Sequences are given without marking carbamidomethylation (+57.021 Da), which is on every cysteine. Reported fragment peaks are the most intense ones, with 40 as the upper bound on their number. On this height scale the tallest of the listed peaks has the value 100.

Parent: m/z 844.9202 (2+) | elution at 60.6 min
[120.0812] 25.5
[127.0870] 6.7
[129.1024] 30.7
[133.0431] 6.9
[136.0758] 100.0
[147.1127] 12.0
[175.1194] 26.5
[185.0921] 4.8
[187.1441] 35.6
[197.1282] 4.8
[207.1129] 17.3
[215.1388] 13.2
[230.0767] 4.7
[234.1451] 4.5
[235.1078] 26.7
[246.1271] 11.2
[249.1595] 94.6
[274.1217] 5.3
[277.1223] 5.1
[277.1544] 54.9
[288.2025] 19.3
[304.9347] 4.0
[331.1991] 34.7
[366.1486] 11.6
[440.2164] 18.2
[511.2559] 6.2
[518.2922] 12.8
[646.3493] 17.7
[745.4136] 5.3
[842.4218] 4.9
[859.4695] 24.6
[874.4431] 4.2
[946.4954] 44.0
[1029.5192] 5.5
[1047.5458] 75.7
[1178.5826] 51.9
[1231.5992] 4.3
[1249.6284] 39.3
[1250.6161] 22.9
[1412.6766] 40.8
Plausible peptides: {"YIYAMTSNVQTELR": "very high, 99%"}
PTMs: none | Monoisotopic mass: 1687.8240 Da | Error: +1.1 ppm | Explained intensity: 75% | Bonds covered: 11 of 13 | Protein match: Fibrinogen C-terminal domain-containing protein (DPMN_186126, A0A9D4DLQ6) | Species: Dreissena polymorpha | Precursor neutral mass: 1687.826 Da | Order not shown by the fragments: Y1-I2, T11-E12
Assigned peaks:
- 136.0758: Y immonium
- 175.1194: y1
- 207.1129: internal-YA-CO
- 235.1078: internal-YA
- 249.1595: a2
- 277.1544: b2
- 288.2025: y2
- 366.1486: internal-YAM
- 440.2164: b3
- 511.2559: b4
- 518.2922: y4
- 646.3493: y5
- 745.4136: y6
- 842.4218: y7-NH3
- 859.4695: y7
- 946.4954: y8
- 1029.5192: y9-H2O
- 1047.5458: y9
- 1178.5826: y10
- 1231.5992: y11-H2O
- 1249.6284: y11
- 1412.6766: y12

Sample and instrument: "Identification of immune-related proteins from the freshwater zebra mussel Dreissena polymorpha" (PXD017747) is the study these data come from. The sample originates from Dreissena polymorpha. Enzymatic digestion was performed using trypsin. MS instrument: Q Exactive HF.